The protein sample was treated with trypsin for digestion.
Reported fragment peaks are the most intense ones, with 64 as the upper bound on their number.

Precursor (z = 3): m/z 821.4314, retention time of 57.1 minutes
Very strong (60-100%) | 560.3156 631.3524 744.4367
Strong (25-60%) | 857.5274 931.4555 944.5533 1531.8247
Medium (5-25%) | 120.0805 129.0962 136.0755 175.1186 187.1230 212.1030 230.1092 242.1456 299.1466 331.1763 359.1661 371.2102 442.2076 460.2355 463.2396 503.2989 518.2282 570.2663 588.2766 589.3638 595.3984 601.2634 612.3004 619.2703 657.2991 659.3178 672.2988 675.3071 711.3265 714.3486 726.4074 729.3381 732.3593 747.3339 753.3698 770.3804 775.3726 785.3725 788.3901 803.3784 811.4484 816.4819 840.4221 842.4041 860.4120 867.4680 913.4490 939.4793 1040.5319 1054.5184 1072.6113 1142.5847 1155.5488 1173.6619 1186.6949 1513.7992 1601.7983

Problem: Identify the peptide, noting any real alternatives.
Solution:
1) LQEM(ox)TIQAPGGFTQSIIAGTLNR, probability 99%

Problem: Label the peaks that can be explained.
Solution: 175.1186 = y1, 503.2989 = y4, 560.3156 = y5, 631.3524 = y6, 744.4367 = y7, 857.5274 = y8, 944.5533 = y9, 1072.6113 = y10, 1173.6619 = y11, 1531.8247 = y15, 518.2282 = b4, 619.2703 = b5, 732.3593 = b6, 860.4120 = b7, 931.4555 = b8, 601.2634 = b5-H2O, 714.3486 = b6-H2O, 842.4041 = b7-H2O, 913.4490 = b8-H2O, 212.1030 = internal-PGG, 588.2766 = internal-PGGFTQ, 120.0805 = F immonium